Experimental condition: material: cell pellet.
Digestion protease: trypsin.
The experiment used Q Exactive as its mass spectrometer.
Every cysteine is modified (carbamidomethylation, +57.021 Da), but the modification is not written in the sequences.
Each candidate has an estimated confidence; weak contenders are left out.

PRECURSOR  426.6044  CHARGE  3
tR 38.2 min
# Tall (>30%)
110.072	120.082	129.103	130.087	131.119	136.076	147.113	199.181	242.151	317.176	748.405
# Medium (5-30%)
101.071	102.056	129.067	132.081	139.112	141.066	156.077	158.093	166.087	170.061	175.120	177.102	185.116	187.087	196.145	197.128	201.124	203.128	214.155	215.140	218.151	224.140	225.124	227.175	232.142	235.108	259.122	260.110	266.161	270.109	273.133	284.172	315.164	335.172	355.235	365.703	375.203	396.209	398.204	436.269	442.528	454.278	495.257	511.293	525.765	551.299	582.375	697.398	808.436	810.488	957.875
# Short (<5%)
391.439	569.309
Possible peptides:
- IQLLIDKGLHK (prob. 99%)
Calculated mass: 1276.7867 Da
Explained intensity: 35%
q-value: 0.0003
Order not shown by the fragments: I1-Q2, G8-L9
Assigned peaks: 101.07 is immonium Q, 110.07 is immonium H, 129.10 is y1-H2O, 130.09 is y1-NH3, 147.11 is y1, 214.16 is a2, 224.14 is b2-H2O, 225.12 is b2-NH3, 242.15 is b2, 266.16 is y2-H2O, 284.17 is y2, 355.24 is b3, 436.27 is y4-H2O, 454.28 is y4, 582.38 is y5, 697.40 is y6, 810.49 is y7